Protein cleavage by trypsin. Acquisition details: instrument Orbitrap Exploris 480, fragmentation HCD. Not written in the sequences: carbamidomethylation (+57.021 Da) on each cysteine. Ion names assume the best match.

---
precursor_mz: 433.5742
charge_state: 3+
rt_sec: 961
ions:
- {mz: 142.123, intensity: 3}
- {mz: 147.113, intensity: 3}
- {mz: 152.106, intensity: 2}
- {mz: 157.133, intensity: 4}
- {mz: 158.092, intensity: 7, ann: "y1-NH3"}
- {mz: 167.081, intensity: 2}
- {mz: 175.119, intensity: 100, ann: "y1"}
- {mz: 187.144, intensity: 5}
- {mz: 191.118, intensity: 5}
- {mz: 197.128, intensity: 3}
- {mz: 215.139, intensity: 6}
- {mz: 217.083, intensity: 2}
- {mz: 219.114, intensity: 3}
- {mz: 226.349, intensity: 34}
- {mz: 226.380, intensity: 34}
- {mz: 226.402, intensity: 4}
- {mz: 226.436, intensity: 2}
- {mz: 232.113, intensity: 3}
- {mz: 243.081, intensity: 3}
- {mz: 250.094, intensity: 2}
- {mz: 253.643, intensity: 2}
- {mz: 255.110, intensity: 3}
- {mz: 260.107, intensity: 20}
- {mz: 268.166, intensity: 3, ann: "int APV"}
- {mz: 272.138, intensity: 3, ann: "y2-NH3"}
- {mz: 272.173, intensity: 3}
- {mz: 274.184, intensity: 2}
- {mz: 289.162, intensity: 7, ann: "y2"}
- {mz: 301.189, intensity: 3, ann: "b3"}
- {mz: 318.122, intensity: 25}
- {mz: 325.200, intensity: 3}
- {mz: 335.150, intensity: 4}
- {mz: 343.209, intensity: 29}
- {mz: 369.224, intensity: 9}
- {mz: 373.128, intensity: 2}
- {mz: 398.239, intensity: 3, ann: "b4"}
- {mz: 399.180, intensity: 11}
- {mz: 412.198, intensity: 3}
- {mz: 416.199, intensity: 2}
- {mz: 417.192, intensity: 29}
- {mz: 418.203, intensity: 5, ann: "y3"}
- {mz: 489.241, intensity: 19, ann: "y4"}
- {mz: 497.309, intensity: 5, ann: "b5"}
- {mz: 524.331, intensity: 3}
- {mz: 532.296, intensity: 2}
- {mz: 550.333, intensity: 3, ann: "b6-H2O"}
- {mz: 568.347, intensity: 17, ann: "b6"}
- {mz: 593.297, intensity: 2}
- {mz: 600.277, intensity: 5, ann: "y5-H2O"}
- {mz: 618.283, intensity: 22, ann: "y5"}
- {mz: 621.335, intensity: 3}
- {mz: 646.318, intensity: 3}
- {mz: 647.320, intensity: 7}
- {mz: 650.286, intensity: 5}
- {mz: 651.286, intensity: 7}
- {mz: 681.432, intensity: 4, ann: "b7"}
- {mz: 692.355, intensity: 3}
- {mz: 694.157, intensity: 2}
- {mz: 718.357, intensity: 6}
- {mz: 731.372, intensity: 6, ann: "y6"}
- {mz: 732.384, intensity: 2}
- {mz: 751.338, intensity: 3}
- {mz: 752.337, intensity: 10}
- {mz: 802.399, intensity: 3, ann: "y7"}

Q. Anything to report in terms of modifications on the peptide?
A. No reportable modification.

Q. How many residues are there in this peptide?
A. Its length is 12 residues.

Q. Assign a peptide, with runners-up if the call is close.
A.
* KTAPVALEAENR	0.99

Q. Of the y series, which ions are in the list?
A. y1, y2, y3, y4, y5, y6 and y7.

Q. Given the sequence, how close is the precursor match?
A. That is an error of +1.4 ppm, since the calculated m/z is 433.5736.

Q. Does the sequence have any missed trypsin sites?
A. 1 missed: after K1.